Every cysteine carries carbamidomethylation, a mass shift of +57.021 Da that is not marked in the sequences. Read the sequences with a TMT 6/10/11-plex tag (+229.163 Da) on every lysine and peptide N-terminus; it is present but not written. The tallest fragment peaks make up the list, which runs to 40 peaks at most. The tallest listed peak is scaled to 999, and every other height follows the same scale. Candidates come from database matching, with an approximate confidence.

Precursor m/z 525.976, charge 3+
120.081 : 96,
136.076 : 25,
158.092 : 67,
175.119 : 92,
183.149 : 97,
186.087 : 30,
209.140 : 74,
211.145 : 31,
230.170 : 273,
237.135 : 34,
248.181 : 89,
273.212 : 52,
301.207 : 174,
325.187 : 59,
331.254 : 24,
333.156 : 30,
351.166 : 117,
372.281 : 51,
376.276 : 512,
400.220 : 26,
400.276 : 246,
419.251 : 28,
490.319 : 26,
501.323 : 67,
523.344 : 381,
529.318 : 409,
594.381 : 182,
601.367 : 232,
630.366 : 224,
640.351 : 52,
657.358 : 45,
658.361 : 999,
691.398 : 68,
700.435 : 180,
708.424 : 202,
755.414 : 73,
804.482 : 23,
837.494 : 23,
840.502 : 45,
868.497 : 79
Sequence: AVEEPLNAFK, probability 0.99
Mods: only the fixed ones; From protein: Leukocyte surface antigen CD47 (CD47, Q08722); Species: Homo sapiens; Precursor neutral mass: 1574.906 Da
Peak annotations:
376.28	y1 +K
523.34	y2 +F
594.38	y3 +A
708.42	y4 +N
301.21	b1 +A
400.28	b2 +V
529.32	b3 +E
658.36	b4 +E
755.41	b5 +P
868.50	b6 +L
691.40	y4-NH3
804.48	y5-NH3
640.35	b4-H2O
273.21	a1
372.28	a2
501.32	a3
630.37	a4
840.50	a6
158.09	internal-NA-CO
183.15	internal-PL-CO
186.09	internal-NA
211.15	internal-PL
325.19	internal-PLN
333.16	internal-NAF
120.08	imm(F)
230.17	cleaved tag

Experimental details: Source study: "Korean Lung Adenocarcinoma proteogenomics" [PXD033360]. Sample species: Homo sapiens. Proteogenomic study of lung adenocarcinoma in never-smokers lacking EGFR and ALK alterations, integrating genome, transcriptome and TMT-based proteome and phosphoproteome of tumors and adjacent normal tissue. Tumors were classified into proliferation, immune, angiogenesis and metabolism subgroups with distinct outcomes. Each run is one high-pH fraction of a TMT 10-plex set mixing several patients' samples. Recorded for this sample: material: lung tissue; clinical group: never-smoker lung adenocarcinoma without EGFR or ALK alteration; extract: tryptic peptides, high-pH reversed-phase fraction, global proteome; fraction: 16. Proteins were digested with trypsin. Note that the data were acquired on Q Exactive with HCD fragmentation.